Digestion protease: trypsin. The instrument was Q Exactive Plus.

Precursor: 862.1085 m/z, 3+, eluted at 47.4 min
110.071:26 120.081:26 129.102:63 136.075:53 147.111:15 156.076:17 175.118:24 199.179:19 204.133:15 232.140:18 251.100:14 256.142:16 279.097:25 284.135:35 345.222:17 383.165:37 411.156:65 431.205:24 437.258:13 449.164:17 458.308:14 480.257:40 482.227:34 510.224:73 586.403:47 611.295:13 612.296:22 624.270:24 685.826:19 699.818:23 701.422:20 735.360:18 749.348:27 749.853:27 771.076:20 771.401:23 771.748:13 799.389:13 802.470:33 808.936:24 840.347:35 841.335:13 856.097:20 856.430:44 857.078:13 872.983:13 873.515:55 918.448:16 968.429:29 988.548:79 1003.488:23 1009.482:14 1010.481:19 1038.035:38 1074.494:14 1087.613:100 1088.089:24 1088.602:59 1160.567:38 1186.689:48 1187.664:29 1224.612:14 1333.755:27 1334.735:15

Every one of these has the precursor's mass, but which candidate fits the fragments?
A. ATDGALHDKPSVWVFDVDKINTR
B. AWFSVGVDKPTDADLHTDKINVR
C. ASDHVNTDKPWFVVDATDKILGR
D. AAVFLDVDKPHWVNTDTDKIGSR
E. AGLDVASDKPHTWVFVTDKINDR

Best fit: C
b and y ions that find a matching peak: 1 for A, 1 for B, 23 for C, 2 for D and 1 for E.

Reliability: 0.99
Identified fragments:
mz,ion
110.07,imm H
120.08,imm F
175.12,y1
232.14,y2
256.14,int PW-CO
284.14,int PW
345.22,y3
383.17,a4
411.16,b4
431.21,int PWF
437.26,y8 2+
458.31,y4
510.22,b5
586.40,y5
624.27,b6
699.82,b12 2+
701.42,y6
749.35,b13 2+
749.85,b13 2+ isotope
771.08,y20 3+
802.47,y7
808.94,y14 2+
840.35,b8
856.10,precursor-H2O 3+
856.43,precursor-NH3 3+
872.98,y15 2+
873.52,y8
968.43,b9
988.55,y9
1038.04,y18 2+
1087.61,y10
1186.69,y11
1333.76,y12